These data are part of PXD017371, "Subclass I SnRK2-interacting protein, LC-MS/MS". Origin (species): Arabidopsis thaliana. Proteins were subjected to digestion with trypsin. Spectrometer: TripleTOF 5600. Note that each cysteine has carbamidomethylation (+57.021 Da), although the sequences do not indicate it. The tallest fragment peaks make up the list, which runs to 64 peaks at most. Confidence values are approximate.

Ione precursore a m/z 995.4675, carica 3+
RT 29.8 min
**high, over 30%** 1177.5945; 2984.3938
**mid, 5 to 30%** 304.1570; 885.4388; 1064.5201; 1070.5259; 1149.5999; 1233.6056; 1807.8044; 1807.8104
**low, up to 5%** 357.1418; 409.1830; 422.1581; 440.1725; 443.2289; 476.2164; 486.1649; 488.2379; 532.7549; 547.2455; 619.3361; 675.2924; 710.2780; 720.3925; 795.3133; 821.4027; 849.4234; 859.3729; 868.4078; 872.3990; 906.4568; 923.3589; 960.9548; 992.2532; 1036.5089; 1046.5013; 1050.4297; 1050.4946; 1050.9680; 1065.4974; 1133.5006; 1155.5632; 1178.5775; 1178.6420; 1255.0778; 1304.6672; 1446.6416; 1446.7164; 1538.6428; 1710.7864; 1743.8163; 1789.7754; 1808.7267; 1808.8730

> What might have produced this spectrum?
{"DRHPITEGSAIPGDSM[+15.9949]AYGQPLQAGDER": "98%"}

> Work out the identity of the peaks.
{"precursor+": 2984.39, "b11+": 1177.59, "y8+": 885.44, "y17+": 1807.80, "y10+": 1070.53, "b10+": 1064.52, "y2+": 304.16, "y11+": 1233.61, "b14+": 1446.72, "b20++": 1050.49, "y5+": 547.25, "b10++": 532.75, "b10-H2O+": 1046.50, "y17-CH4SO+": 1743.82, "y6+": 675.29, "b7+": 849.42, "b4-H2O+": 488.24, "b5+": 619.34, "y18++": 960.95, "y4+": 476.22, "y8-NH3+": 868.41, "b8+": 906.46, "y17-H2O+": 1789.78, "int PGDS": 357.14, "y8++": 443.23, "b6+": 720.39, "b22++": 1155.56, "b24++": 1255.08}